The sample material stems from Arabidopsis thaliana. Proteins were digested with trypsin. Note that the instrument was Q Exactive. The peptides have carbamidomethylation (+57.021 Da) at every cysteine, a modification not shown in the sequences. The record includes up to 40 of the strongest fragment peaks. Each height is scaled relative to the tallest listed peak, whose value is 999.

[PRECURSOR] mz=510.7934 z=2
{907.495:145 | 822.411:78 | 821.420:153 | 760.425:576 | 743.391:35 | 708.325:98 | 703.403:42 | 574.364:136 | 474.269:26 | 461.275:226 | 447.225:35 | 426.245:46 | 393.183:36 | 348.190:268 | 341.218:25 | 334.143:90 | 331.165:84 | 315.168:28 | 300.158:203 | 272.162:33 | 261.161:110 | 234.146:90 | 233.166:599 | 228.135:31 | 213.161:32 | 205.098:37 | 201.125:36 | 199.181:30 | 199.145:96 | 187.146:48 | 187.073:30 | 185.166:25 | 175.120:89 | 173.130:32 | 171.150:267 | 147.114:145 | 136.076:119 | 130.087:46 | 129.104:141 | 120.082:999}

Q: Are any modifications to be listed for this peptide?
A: No.

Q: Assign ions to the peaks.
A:
imm. F 120.082
y1-18 129.104
y1-17 130.087
y1 147.114
GE internal 187.073
FG internal 205.098
IN internal 228.135
a2 233.166
y2 234.146
b2 261.161
GEI internal 300.158
INS internal 315.168
y3-17 331.165
FGE internal 334.143
IIN internal 341.218
y3 348.190
b4 447.225
y4 461.275
y5 574.364
y6 703.403
y7-17 743.391
y7 760.425
y8 907.495

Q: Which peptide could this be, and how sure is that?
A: LFGEIINSK
ID confidence: secure, 99%

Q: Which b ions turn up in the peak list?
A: b2 and b4.

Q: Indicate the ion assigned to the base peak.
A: The peak at m/z 120.082 is the ion imm. F, which here means the immonium ion of phenylalanine.

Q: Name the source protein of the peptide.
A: Acetyl-CoA:benzylalcohol acetyltranferase-like protein (BIA2, Q9FGV4), residues 331 to 339 (not unique: other genes encoding it, 4).

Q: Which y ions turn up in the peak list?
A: y1, y2, y3, y4, y5, y6, y7 and y8.